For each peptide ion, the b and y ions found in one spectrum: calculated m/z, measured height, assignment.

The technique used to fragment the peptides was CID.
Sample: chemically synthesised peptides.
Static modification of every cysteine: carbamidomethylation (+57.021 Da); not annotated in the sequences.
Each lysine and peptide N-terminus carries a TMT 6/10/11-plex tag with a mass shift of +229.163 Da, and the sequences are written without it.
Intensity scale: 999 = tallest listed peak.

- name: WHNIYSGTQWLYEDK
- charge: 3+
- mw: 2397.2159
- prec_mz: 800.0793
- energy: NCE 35
mz        RA        Ion
=============================
334.179   40        b3^2+
376.276   240       y1
390.721   70        b4^2+
392.208   10        y4^2+
416.250   20        b1
472.253   50        b5^2+
491.303   270       y2
515.769   50        b6^2+
541.790   40        y6^2+
544.280   30        b7^2+
553.308   50        b2
594.804   100       b8^2+
605.819   30        y7^2+
620.345   519       y3
656.343   20        y8^2+
658.833   529       b9^2+
667.351   50        b3
684.854   20        y9^2+
728.370   80        y10^2+
751.873   759       b10^2+
780.435   160       b4
783.409   999       y4
808.415   639       b11^2+
809.901   140       y11^2+
866.443   10        y12^2+
889.946   699       b12^2+
896.493   460       y5
923.465   10        y13^2+
943.499   130       b5
954.468   589       b13^2+
1011.981  350       b14^2+
1030.531  60        b6
1082.572  290       y6
1087.552  30        b7
1188.600  50        b8
1210.631  30        y7
1316.658  60        b9
1368.700  20        y9
1455.732  20        y10
END

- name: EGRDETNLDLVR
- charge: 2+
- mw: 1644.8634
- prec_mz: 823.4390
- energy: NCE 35
mz        RA        Ion
=============================
274.187   10        y2
359.213   80        b1
387.271   769       y3
416.234   20        b2
480.261   10        y8^2+
502.298   40        y4
516.251   10        b7^2+
572.335   170       b3
615.382   80        y5
630.307   500       b9^2+
644.336   899       y11^2+
686.849   220       b10^2+
687.362   629       b4
729.425   50        y6
736.383   290       b11^2+
816.405   40        b5
830.473   160       y7
917.453   20        b6
959.516   420       y8
1031.495  50        b7
1074.543  260       y9
1144.580  40        b8
1259.607  999       b9
1287.665  50        y11
1372.691  60        b10
1471.759  230       b11
END

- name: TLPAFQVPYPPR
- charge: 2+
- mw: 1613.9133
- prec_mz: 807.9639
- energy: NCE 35
mz        RA        Ion
=============================
331.218   260       b1
369.224   62        y3
444.302   343       b2
502.272   73        y8^2+
532.288   10        y4
541.355   10        b3
586.317   21        y10^2+
612.392   104       b4
629.341   208       y5
642.859   21        y11^2+
728.409   83        y6
759.460   219       b5
856.468   104       y7
887.519   135       b6
986.587   208       b7
1003.536  62        y8
1074.573  52        y9
1171.626  999       y10
1246.703  125       b9
1284.710  156       y11
1440.809  42        b11
END

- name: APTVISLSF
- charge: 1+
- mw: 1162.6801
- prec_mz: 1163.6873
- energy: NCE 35
mz        RA        Ion
=============================
398.260   10        b2
499.308   110       b3
566.318   10        y5
598.376   500       b4
711.460   809       b5
798.492   719       b6
863.487   170       y8
911.576   819       b7
998.608   999       b8
END

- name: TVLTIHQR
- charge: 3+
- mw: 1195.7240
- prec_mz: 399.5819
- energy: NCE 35
mz        RA        Ion
=============================
175.119   59        y1
220.622   500       y3^2+
277.164   176       y4^2+
303.178   353       y2
327.688   147       y5^2+
331.218   29        b1
384.230   29        y6^2+
430.286   323       b2
440.236   999       y3
447.784   147       b6^2+
511.813   118       b7^2+
543.370   353       b3
553.320   264       y4
644.418   411       b4
654.368   176       y5
757.502   147       b5
END

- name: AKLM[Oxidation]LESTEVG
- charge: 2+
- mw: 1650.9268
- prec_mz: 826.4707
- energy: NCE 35
mz        RA        Ion
=============================
516.338   30        b5^2+
580.859   150       b6^2+
621.273   20        y6
624.375   90        b7^2+
658.465   20        b2
674.899   150       b8^2+
676.371   30        y10^2+
734.357   20        y7
739.420   999       b9^2+
771.549   40        b3
788.955   649       b10^2+
918.585   20        b4
1031.669  20        b5
1160.711  30        b6
1247.743  10        b7
1348.791  10        b8
1477.834  10        b9
END